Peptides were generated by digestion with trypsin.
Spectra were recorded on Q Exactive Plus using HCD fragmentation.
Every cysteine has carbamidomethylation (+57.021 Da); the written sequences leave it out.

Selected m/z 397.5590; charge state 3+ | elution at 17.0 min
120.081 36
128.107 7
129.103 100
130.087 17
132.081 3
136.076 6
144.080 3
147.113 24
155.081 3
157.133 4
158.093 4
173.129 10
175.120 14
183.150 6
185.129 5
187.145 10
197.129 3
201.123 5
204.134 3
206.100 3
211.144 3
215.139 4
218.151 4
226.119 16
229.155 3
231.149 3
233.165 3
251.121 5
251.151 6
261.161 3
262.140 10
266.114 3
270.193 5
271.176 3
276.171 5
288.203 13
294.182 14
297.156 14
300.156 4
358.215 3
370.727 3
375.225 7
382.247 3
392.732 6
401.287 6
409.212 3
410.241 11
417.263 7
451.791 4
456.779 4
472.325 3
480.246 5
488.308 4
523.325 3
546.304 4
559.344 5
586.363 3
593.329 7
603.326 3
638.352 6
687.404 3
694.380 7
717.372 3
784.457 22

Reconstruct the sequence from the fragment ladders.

Given a precursor m/z of 397.5590 and a charge of 3+, the neutral mass equals 1189.655 Da.

From a start of water plus a proton (19.018), the y ions read from the C-terminal end:
y1 147.113: +128.095 = K
y2 262.140: +115.027 = D
y3 375.225: +113.085 = L/I
y4 488.308: +113.083 = L/I
y5 559.344: +71.036 = A
y6 687.404: +128.060 = Q
y7 784.457: +97.053 = P
From the last y ion to the whole peptide (MH+): 406.21 = a gap, left open

Putting the steps together: <406.21>PQALLDK. This is not a full sequence. L stands for leucine or isoleucine, which have the same mass.

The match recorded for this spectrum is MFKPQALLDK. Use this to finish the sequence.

- MFK: calculated 406.204, observed 406.21
Calculated mass 1189.653 Da; observed 1189.655 Da.

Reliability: 0.99
Marked peaks: 147.113 is y1, 262.140 is y2, 375.225 is y3, 488.308 is y4, 559.344 is y5, 687.404 is y6, 784.457 is y7, 392.732 is y7^2, 456.779 is y8^2, 129.103 is y1-H2O, 130.087 is y1-NH3, 251.121 is a2, 297.156 is PQA internal, 410.241 is PQAL internal, 523.325 is PQALL internal, 638.352 is PQALLD internal, 120.081 is imm F